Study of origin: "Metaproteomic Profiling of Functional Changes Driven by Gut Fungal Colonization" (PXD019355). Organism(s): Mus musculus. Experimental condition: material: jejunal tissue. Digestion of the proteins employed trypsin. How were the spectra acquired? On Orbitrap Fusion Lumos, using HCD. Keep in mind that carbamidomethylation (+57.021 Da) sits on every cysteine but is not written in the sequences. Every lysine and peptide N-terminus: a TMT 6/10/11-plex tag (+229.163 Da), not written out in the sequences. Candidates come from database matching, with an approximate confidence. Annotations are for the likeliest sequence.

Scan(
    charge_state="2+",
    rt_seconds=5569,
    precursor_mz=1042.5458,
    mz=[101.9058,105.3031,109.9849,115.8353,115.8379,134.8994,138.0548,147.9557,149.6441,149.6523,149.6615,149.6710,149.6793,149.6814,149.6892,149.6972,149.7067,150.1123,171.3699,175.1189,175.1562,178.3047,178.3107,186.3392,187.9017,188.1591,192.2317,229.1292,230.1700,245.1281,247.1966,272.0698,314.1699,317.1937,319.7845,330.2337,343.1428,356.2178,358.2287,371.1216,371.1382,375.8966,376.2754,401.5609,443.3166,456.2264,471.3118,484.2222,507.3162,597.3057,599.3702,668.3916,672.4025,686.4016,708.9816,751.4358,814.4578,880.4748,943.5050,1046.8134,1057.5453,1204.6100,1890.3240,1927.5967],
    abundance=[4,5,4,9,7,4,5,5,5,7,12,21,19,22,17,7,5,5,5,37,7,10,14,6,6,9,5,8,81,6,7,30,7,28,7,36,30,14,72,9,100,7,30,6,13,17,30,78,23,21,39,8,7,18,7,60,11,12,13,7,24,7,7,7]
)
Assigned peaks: y1 +K at 376.28, y2 +M at 507.32, y4 +PF at 751.44, y5 +E at 880.47, b1 +Q at 358.23, b2 +L at 471.31, b3 +Q at 599.37, b4 +S at 686.40, b5 +Q at 814.46, b6 +E at 943.51, b7 +N at 1057.55, b8 +F at 1204.61, b4-H2O at 668.39, a1 at 330.23, a2 at 443.32, tag ion at 230.17
Shortlist:
  QLQSQENFEPFMK (confidence 99%)
Molecular formula: C88[13C]8H148N20[15N]2O27S; Calculated monoisotopic mass: 2083.0814 Da; Precursor mass error: -2.1 ppm; Intensity explained: 42%; Bonds covered: 11 of 12; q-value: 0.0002; Organism: Mus musculus; Specificity: one end was not made by the enzyme